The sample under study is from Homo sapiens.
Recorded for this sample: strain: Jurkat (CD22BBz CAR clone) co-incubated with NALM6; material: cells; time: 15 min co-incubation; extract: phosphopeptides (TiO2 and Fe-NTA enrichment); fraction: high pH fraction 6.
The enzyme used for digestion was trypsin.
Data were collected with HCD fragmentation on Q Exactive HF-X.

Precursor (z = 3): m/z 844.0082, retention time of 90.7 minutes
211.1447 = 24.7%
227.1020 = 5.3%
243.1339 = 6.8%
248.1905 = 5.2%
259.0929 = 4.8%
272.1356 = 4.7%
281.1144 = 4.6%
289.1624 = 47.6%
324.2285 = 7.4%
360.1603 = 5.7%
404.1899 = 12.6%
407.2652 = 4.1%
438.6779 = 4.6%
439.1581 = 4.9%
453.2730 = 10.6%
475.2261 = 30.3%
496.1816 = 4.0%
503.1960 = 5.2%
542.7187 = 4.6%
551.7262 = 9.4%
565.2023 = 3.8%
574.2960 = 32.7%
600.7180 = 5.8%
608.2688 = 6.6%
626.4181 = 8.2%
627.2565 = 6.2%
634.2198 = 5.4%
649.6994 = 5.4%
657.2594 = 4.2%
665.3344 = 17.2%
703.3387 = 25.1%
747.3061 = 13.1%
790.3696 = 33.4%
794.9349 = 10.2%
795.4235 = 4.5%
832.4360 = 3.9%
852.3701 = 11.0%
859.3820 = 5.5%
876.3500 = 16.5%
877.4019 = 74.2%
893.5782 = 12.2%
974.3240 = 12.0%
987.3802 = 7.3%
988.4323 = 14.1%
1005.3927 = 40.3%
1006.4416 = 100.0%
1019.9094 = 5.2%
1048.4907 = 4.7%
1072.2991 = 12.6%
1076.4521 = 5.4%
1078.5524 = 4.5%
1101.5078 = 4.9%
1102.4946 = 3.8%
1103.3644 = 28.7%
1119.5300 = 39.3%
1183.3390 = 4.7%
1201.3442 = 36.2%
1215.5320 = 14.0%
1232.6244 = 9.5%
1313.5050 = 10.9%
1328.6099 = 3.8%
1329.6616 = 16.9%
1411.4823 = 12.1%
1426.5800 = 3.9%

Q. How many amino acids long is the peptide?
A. Number of residues: 22.

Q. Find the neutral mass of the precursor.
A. By the relation M = (m/z − 1.00728) × 3, M is 2529.003 Da.

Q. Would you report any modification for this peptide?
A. Yes, as follows: phosphorylation on S6 and phosphorylation on S7.

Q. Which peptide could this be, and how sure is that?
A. GHDEGS[+79.9663]S[+79.9663]LEEPLIESSEVADNR (99%)

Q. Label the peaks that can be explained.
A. 289.1624 y2 | 404.1899 y3 | 475.2261 y4 | 574.2960 y5 | 703.3387 y6 | 790.3696 y7 | 877.4019 y8 | 1006.4416 y9 | 1119.5300 y10 | 1232.6244 y11 | 1329.6616 y12 | 665.3344 y12^2 | 439.1581 b4 | 496.1816 b5 | 1072.2991 b9 | 1201.3442 b10 | 649.6994 b11^2 | 1411.4823 b12 | 272.1356 y2-17 | 859.3820 y8-18 | 988.4323 y9-18 | 1101.5078 y10-18 | 1102.4946 y10-17 | 565.2023 b6-98 | 974.3240 b9-98 | 1103.3644 b10-98 | 1183.3390 b10-18 | 600.7180 b11-98^2 | 1313.5050 b12-98 | 657.2594 b12-98^2 | 1426.5800 b13-98 | 211.1447 internal-PL | 227.1020 internal-EP | 243.1339 internal-LE | 259.0929 internal-EE | 324.2285 internal-PLI | 453.2730 internal-EPLI

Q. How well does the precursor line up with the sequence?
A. From the calculated m/z, 844.0055, an error of +3.2 ppm follows.

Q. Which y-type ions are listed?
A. y2, y3, y4, y5, y6, y7, y8, y9, y10, y11 and y12.

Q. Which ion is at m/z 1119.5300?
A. Peak at m/z 1119.5300, assigned y10: the last 10 residues (IESSEVADNR), charge 1+.